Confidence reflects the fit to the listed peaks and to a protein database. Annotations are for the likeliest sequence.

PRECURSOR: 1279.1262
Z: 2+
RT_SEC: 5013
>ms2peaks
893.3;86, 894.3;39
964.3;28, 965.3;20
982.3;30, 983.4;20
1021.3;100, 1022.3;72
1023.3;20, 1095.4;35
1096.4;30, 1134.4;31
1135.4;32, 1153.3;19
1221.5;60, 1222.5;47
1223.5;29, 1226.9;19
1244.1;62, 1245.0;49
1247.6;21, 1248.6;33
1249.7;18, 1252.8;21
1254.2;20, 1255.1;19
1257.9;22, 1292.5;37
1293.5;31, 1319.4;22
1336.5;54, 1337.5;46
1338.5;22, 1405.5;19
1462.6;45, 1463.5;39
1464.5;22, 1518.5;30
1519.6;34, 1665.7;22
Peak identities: {"1021.3": "y_9", "893.3": "y_7", "1022.3": "y_9 isotope", "1221.5": "y_11", "1336.5": "b_12", "1222.5": "y_11 isotope", "1337.5": "b_12 isotope", "1462.6": "y_14", "894.3": "y_7 isotope", "1463.5": "y_14 isotope", "1292.5": "y_12", "1095.4": "b_9", "1519.6": "b_14-NH3", "1135.4": "b_10-NH3", "1293.5": "y_12 isotope", "1134.4": "y_10 or b_10-H2O", "1096.4": "b_9 isotope", "982.3": "b_8", "964.3": "b_8-H2O or y_8", "983.4": "b_8 isotope", "1405.5": "y_13 or b_13-H2O"}
Proposed sequence: [Carbamidomethyl]-SFAQFSQEIGLASLGAPDEYIEK
Reliability: 0.25
Lower-ranked matches: SFAQFSQE[Carbamidomethyl]IGLASLGAPDEYIEK (prob. 0.05); other (prob. 0.70)
The peaks do not settle the modification site.

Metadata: Recorded for this sample: material: liver. Digestion of the proteins employed trypsin. Note that fragmentation was by CID. The fragment scans are low resolution (about ±0.5 m/z).